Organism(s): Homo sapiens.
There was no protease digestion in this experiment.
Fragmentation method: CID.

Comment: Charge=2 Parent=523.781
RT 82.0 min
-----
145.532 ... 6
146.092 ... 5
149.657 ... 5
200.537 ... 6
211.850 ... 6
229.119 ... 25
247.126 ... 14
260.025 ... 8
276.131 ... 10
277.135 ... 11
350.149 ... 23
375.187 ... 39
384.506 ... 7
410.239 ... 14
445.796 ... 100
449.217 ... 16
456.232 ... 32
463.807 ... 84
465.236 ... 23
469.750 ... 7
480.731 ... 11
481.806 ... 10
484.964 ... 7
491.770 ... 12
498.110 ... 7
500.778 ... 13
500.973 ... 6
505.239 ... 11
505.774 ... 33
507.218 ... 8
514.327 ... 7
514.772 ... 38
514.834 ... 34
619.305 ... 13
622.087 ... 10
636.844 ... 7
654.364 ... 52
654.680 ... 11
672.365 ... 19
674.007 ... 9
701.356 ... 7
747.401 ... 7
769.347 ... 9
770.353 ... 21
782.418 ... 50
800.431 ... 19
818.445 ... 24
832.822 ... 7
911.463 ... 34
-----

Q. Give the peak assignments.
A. 229.119 is b2 | 247.126 is y2 | 375.187 is y3 | 410.239 is b4-H2O | 456.232 is b8-H2O²⁺ | 465.236 is b8²⁺ | 514.772 is parent-H2O²⁺ | 619.305 is y5 | 654.364 is b6-H2O | 672.365 is b6 | 747.401 is y6 | 782.418 is b7-H2O | 800.431 is b7 | 818.445 is y7 | 911.463 is b8-H2O

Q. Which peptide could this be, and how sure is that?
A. EVAKMIQEV (prob. 0.99)

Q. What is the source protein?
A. PRKCA-binding protein (PICK1, Q9NRD5), residues 85 to 93.

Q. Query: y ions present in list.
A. y2, y3, y5, y6 and y7.